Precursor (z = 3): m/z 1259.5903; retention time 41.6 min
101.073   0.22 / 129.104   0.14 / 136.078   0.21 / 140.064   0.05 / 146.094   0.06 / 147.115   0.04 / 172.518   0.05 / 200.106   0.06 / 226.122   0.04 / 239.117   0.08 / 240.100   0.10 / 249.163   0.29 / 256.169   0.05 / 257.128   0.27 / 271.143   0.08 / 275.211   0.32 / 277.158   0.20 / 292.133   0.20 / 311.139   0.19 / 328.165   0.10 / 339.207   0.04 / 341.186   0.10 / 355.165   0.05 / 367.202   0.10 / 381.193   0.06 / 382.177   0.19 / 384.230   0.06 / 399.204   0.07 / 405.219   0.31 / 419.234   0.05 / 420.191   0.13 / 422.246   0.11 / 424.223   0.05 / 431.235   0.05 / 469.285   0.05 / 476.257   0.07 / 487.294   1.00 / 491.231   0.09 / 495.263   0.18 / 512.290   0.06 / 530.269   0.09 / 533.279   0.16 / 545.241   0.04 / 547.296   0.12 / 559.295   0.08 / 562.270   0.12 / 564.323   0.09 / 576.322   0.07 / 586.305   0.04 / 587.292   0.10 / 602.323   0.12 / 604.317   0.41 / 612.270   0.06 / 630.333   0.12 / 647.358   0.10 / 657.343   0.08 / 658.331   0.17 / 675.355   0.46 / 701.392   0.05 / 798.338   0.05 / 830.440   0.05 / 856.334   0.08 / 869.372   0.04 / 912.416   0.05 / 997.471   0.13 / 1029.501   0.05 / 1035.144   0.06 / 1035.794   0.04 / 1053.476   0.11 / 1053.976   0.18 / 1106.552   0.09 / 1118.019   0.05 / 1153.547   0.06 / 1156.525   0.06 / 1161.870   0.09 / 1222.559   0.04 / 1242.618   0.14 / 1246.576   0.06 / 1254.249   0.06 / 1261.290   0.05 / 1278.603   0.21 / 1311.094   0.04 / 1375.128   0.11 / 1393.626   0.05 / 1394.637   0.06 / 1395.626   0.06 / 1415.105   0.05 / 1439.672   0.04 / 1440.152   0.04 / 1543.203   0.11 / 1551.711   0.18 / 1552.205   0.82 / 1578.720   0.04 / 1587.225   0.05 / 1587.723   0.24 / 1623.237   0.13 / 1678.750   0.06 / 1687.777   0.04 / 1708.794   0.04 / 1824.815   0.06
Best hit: LYQQAAPQEGAEGEAKPADDNTVDGDFEEVDPDKK
Estimated confidence: high, 90%
Other possibilities: none found
PTMs: none | Molecular formula: C160H242N42O64 | Error: +13.7 ppm | Intensity explained: 58% | Backbone bonds with an ion: 15 of 34 | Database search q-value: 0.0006
Assigned peaks: 101.07: imm(Q) | 129.10: y1-H2O | 136.08: imm(Y) | 147.12: y1 | 200.11: internal-QA | 226.12: internal-PQ | 249.16: a2 | 257.13: internal-QQ | 271.14: internal-QAA | 275.21: y2 | 277.16: b2 | 292.13: internal-YQ | 328.17: internal-QQA | 341.19: internal-PDK | 355.17: internal-PQE | 399.20: internal-QQAA | 405.22: b3 | 420.19: internal-YQQ | 469.29: y4-H2O | 487.29: y4 | 491.23: internal-YQQA | 533.28: b4 | 576.32: a5 | 586.31: b5-H2O | 587.29: b5-NH3 | 602.32: y5 | 604.32: b5 | 612.27: internal-PQEGAE | 647.36: a6 | 657.34: b6-H2O | 658.33: b6-NH3 | 675.36: b6 | 701.39: y6 | 830.44: y7 | 1053.48: y19^2 | 1053.98: y19^2 M+1 | 1106.55: y9 | 1278.60: y11 | 1393.63: y12 | 1394.64: y12 M+1 | 1543.20: y29-NH3^2 | 1551.71: y29^2 | 1578.72: y30-NH3^2 | 1587.23: y30^2

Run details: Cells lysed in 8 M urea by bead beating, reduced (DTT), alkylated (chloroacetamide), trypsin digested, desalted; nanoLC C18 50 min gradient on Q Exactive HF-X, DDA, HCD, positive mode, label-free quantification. Proteolytic enzyme: trypsin. For these measurements the instrument was Q Exactive HF-X and fragmentation was done by HCD.